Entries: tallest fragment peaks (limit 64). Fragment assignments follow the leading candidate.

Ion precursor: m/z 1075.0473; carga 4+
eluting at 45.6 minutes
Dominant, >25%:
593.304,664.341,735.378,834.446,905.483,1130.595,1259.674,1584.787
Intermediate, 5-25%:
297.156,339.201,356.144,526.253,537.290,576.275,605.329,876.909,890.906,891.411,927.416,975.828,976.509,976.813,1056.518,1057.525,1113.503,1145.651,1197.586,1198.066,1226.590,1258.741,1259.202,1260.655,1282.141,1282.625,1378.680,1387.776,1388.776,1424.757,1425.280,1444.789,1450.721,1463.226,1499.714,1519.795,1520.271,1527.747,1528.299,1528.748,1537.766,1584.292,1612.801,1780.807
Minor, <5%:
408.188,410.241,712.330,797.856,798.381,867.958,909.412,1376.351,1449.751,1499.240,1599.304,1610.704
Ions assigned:
593.304  y5
297.156  y5²⁺
664.341  y6 +A
735.378  y7 +A
834.446  y8 +V
905.483  y9 +A
537.290  y11²⁺ +PA
1130.595  y12 +G
867.958  y18²⁺
1376.351  y38³⁺
526.253  b4
712.330  b5 +W
927.416  b7 +SQ
1113.503  b8 +W
1226.590  b9 +L
1780.807  b14
890.906  b14²⁺
1282.141  b21²⁺
1463.226  b25²⁺
975.828  b25³⁺
1584.292  b27²⁺ +IE
1056.518  b27³⁺
1612.801  b28²⁺ +G
408.188  y3-NH3
576.275  y5-NH3
909.412  b7-H2O
339.201  int PAAV
356.144  int PEE
410.241  int PAAVA
605.329  int PPPAIE
891.411  b14²⁺ 13C
1584.787  b27²⁺ 13C
Putative peptide: [Carbamidomethyl]-LPEEWSQWLSHSGWPGYVRPLPPPAIEGPAAVAAPAYSR - speculative; alternatively LPE[Carbamidomethyl]EWSQWLSHSGWPGYVRPLPPPAIEGPAAVAAPAYSR - speculative; alternatively LPEE[Carbamidomethyl]WSQWLSHSGWPGYVRPLPPPAIEGPAAVAAPAYSR - speculative
Observed mass: 4296.160 Da

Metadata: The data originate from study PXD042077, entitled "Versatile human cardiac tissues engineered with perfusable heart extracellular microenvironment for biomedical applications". The specimen is from Sus scrofa domesticus. Enzymatic digestion was performed using trypsin. Acquired on Q Exactive HF with HCD.